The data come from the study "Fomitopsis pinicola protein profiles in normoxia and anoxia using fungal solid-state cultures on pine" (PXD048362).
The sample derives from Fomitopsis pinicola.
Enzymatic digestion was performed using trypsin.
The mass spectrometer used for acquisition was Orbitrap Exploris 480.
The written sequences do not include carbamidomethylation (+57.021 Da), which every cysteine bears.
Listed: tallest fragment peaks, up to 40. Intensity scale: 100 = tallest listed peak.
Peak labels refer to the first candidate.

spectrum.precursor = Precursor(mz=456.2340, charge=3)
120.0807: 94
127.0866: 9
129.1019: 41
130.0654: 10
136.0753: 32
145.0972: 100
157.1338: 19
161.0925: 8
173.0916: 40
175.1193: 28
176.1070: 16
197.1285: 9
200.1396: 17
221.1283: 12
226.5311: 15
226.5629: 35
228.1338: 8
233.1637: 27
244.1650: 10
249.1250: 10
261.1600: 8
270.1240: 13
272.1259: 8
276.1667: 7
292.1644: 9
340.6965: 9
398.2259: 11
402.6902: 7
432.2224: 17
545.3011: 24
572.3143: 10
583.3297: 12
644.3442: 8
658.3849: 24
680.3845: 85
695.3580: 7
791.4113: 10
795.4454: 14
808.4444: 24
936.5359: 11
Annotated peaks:
175.1193,y1
658.3849,y5
545.3011,y4
432.2224,y3
795.4454,y6
398.2259,y6²⁺
402.6902,b6-H2O²⁺
Putative IDs:
* QWEQHLIQER, 0.90
Modified residues: none
Formula: C60H91N19O18
Share of listed intensity explained: 15%
Bond coverage: 5 of 9
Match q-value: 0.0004
Order not fixed by the main ion series: Q1-Q4, Q8-E9